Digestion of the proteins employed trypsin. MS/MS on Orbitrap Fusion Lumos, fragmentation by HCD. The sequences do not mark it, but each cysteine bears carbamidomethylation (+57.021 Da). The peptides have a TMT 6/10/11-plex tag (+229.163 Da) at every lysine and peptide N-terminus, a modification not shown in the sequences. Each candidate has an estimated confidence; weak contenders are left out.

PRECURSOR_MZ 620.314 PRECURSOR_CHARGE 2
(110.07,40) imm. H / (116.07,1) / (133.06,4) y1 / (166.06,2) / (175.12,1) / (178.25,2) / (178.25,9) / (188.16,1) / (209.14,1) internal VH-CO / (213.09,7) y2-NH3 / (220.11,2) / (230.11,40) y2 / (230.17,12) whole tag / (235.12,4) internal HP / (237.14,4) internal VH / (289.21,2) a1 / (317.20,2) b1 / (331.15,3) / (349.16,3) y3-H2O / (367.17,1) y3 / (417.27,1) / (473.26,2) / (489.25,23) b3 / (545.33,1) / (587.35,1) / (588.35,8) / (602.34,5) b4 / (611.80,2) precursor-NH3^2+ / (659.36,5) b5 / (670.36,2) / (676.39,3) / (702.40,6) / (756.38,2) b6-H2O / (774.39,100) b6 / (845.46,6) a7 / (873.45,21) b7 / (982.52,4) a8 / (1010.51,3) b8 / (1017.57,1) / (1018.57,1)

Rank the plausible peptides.
1. SGDLGDVHPN (confident, 99%)